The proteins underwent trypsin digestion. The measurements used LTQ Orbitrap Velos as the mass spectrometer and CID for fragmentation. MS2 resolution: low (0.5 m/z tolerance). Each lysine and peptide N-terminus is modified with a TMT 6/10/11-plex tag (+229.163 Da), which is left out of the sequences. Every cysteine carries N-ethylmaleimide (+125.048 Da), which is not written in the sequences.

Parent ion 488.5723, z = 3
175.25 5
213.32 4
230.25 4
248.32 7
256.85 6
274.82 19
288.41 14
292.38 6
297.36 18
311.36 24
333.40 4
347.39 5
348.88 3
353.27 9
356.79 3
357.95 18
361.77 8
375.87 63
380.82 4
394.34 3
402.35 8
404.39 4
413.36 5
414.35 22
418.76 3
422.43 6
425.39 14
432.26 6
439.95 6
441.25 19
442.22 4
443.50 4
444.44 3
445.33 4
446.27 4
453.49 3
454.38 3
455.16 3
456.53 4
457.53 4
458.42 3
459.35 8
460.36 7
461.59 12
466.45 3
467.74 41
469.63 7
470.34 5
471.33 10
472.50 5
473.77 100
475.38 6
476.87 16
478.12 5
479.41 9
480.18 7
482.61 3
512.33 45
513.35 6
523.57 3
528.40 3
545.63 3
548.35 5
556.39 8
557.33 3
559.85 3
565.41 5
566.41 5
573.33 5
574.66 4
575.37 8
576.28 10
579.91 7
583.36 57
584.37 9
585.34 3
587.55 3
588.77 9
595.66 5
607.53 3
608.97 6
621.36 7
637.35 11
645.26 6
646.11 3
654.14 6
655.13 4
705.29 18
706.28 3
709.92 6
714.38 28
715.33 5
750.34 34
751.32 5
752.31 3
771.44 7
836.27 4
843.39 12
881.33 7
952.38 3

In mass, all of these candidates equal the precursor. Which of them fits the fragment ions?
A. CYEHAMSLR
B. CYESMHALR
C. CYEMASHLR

Best fit: C

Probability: 0.99
Ion assignments: b2^2 311.36, y6^2 357.95, b3^2 375.87, y3 425.39, b4^2 441.25, b5-H2O^2 467.74, b5^2 476.87, y4 512.33, y4 iso1 513.35, y5 583.36, y5 iso1 584.37, b7^2 588.77, b2 621.36, y6 714.38, y6 iso1 715.33, b3 750.34, b3 iso1 751.32, y7 843.39, b4 881.33, b5 952.38